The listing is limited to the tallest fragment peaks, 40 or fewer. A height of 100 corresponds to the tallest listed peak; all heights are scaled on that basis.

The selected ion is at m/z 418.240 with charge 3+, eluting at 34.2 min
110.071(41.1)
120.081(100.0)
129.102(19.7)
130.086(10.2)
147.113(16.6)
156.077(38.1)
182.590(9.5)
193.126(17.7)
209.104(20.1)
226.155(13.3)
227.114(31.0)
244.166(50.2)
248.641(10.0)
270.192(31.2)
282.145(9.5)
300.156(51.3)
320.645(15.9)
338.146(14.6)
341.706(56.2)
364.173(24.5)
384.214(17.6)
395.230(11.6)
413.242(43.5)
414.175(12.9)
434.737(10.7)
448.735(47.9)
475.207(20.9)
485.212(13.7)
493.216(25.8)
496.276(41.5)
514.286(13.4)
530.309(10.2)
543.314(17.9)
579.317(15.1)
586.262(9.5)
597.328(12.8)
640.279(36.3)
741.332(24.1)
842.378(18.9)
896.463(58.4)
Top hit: RIPYT[-18.0106]PGEIPK
Probability correct: 0.85
Not ruled out: n/a
Theoretical neutral mass: 1251.6976 Da
Matched intensity: 39%
Bond coverage: 7 of 10
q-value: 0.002
Taxon: Mus musculus
Ion assignments: 129.102 is y1-H2O; 130.086 is y1-NH3; 147.113 is y1; 226.155 is y2-H2O; 244.166 is y2; 270.192 is b2; 282.145 is internal-GEI-H2O; 300.156 is internal-GEI; 384.214 is b7^2+; 434.737 is y8-H2O^2+; 448.735 is b8^2+; 496.276 is b9-H2O^2+; 530.309 is b4; 543.314 is y5; 896.463 is b8

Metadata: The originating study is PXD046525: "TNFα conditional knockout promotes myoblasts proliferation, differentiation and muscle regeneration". The sample was sourced from Mus musculus. Conditions of this sample: material: primary myoblasts; genotype: floxed control (Tnf flox); time: 2 days differentiation; extract: cytoplasmic protein fraction. Protease for the digest: trypsin. These are HCD spectra acquired on Orbitrap Exploris 480.